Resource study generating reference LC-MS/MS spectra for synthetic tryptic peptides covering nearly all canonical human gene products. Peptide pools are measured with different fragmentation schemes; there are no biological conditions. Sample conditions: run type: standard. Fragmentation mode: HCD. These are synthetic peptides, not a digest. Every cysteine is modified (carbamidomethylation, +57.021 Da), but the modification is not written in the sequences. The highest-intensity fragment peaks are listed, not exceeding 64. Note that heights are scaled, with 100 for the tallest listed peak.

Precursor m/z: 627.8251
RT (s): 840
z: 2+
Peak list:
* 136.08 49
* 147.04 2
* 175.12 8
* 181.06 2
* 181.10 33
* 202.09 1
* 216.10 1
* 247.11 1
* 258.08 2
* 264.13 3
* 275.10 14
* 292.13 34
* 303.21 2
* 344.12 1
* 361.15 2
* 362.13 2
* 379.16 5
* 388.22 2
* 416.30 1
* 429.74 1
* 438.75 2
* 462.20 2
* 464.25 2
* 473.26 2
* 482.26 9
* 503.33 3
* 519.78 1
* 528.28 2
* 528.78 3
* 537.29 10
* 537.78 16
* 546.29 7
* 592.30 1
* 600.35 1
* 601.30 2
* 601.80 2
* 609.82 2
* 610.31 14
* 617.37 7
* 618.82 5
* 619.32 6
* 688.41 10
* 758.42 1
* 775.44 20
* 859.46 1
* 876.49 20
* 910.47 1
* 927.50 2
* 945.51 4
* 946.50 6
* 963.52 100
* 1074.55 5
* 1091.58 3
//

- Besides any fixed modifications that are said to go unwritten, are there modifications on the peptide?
  The answer is no.

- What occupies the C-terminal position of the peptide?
  Arginine, symbol R.

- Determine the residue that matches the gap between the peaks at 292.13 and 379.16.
  The difference is 87.03, which corresponds to serine (S), residue mass 87.03.

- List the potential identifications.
  YQSTSANSLKR 99%

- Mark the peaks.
  175.12 = y1 | 303.21 = y2 | 416.30 = y3 | 503.33 = y4 | 617.37 = y5 | 688.41 = y6 | 775.44 = y7 | 388.22 = y7++ | 876.49 = y8 | 438.75 = y8++ | 963.52 = y9 | 482.26 = y9++ | 1091.58 = y10 | 546.29 = y10++ | 292.13 = b2 | 379.16 = b3 | 600.35 = y5-NH3 | 758.42 = y7-NH3 | 859.46 = y8-NH3 | 429.74 = y8-H2O++ | 945.51 = y9-H2O | 946.50 = y9-NH3 | 473.26 = y9-H2O++ | 1074.55 = y10-NH3 | 537.29 = y10-H2O++ | 537.78 = y10-NH3++ | 275.10 = b2-NH3 | 361.15 = b3-H2O | 362.13 = b3-NH3 | 462.20 = b4-H2O | 264.13 = a2 | 618.82 = precursor-H2O++ | 216.10 = internal-QS | 136.08 = immonium Y | 619.32 = precursor-H2O++ M+1

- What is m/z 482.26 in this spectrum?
  The peak at m/z 482.26 is y9++: the last 9 residues (STSANSLKR), charge 2+.

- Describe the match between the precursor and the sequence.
  Expected m/z 627.8255; deviation -0.6 ppm.

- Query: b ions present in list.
  b2 and b3.